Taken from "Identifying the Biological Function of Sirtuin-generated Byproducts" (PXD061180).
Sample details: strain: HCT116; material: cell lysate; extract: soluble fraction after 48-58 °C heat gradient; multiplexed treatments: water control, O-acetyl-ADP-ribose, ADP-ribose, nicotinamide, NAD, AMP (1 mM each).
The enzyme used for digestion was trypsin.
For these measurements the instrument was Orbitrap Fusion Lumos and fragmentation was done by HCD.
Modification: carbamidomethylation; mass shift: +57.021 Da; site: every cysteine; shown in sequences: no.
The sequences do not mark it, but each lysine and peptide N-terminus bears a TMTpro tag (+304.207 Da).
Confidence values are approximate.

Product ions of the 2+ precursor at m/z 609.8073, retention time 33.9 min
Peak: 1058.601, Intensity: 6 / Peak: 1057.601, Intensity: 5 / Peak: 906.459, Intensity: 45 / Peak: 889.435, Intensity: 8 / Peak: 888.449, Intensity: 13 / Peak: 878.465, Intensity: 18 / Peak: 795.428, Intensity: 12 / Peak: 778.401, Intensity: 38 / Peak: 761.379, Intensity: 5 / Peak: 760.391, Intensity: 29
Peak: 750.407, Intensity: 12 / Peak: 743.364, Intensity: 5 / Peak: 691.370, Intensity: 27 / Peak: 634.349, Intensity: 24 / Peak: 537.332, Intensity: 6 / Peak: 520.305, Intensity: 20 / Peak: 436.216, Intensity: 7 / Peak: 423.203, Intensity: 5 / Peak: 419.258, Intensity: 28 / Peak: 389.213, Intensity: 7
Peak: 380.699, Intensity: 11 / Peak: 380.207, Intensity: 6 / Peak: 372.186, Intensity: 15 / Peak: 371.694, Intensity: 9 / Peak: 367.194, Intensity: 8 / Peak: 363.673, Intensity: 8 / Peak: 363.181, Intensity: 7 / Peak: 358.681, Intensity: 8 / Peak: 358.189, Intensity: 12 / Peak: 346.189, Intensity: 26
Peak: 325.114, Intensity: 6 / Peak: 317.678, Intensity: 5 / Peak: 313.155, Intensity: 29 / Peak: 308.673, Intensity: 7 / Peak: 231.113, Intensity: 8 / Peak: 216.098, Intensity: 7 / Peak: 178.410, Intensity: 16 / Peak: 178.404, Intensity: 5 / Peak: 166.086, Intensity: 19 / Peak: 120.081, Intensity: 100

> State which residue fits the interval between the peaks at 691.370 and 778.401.
The gap amounts to 87.031; the matching residue is serine (S) at residue mass 87.032.

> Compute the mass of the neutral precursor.
That works out to 1217.600 Da: (m/z − 1.00728) × 2.

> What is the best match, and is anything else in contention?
{"NTNGSQFF": 0.99}

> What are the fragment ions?
y1 (166.086); y2 (313.155); b1 (419.258); b2 (520.305); b3 (634.349); b4 (691.370); b5 (778.401); b6 (906.459); y3-H2O (423.203); b5-H2O (760.391); b5-NH3 (761.379); b6-H2O (888.449); b6-NH3 (889.435); a5 (750.407); a6 (878.465); int. TN (216.098); F immonium (120.081)

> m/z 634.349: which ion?
Peak at m/z 634.349, assigned b3: the first 3 residues (NTN), charge 1+.